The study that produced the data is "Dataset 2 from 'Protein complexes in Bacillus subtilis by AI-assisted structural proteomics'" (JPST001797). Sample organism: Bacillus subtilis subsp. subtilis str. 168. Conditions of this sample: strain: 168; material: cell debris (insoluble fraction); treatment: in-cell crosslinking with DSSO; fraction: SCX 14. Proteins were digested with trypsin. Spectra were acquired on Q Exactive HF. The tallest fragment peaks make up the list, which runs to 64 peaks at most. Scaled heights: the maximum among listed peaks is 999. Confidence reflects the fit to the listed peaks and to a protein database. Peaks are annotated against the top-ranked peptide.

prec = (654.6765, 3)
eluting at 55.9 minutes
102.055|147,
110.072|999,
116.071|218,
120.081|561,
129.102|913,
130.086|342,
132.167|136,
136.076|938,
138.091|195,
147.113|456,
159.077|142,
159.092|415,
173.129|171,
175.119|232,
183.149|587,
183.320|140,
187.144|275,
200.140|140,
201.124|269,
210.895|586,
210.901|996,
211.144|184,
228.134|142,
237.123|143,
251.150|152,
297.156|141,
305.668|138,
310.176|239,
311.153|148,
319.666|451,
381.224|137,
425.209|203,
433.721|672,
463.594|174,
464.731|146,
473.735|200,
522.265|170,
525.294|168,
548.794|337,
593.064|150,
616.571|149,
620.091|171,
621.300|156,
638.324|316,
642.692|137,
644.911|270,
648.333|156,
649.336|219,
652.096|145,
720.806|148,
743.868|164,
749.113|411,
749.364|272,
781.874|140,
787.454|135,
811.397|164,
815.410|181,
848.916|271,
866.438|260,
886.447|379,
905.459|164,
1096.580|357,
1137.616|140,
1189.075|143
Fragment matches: 147.113 = y1 +K; 310.176 = y2 +Y; 815.410 = y6; 886.447 = y7 +A; 1096.580 = y9 +PI; 548.794 = y9^2; 638.324 = b6; 319.666 = b6^2; 866.438 = b8 +VE; 433.721 = b8^2; 129.102 = y1-H2O; 130.086 = y1-NH3; 621.300 = b6-NH3; 311.153 = b6-NH3^2; 425.209 = b8-NH3^2; 473.735 = b9-NH3^2; 228.134 = AGV internal; 102.055 = immonium E; 110.072 = immonium H; 136.076 = immonium Y; 159.092 = immonium W
Peptide matches:
1. KDGSLHVEPIAGVYWYK (fairly confident)
Mods: none | Chemical formula: C93H136N22O25 | Precursor error: +1.5 ppm | Intensity explained: 46% | Cleavages seen: 6 of 16 | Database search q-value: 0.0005 | Protein's organism: Bacillus subtilis | Precursor neutral mass: 1961.008 Da | Order taken from the database: K1-H6, V7-E8, P9-I10, G12-W15